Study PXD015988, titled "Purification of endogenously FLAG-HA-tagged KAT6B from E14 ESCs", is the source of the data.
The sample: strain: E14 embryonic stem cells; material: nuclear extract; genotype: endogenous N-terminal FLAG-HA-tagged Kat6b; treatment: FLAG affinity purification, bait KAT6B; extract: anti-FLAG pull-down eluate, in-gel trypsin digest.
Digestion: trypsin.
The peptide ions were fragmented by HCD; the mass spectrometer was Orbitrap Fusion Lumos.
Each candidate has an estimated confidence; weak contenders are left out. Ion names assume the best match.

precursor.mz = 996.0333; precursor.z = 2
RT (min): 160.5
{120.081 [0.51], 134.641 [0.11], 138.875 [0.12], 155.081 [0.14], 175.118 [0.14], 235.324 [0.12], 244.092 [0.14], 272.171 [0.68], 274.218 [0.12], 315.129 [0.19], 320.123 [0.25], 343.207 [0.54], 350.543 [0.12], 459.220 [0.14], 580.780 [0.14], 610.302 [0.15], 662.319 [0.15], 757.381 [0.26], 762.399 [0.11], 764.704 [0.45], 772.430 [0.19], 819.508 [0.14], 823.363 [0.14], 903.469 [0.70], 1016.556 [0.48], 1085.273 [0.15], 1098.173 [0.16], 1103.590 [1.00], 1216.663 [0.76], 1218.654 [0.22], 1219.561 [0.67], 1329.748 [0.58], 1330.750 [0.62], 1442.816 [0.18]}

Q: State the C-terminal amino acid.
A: Arginine, symbol R.

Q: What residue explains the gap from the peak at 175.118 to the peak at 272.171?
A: The gap equals 97.053 and corresponds to proline (P), which has a residue mass of 97.053.

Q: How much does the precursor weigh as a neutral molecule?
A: 1990.052 Da = 2 × (m/z − 1.00728).

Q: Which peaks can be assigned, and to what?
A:
Imm-F	120.08
y1	175.12
internal GDA	244.09
y2	272.17
internal GDAA	315.13
b3	320.12
y3	343.21
b7	662.32
b8-H2O	757.38
y7	772.43
y8	903.47
y9	1016.56
y10	1103.59
y11	1216.66
y12	1329.75
y12 M+1	1330.75
y13	1442.82

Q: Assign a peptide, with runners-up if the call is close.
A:
1) FGDAASLLLSLMTSQIAPR (near certain)

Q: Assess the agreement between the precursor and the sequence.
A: From the calculated m/z, 996.0352, an error of -1.9 ppm follows.

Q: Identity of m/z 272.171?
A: m/z 272.171: y2, the last 2 residues (PR), charge 1+.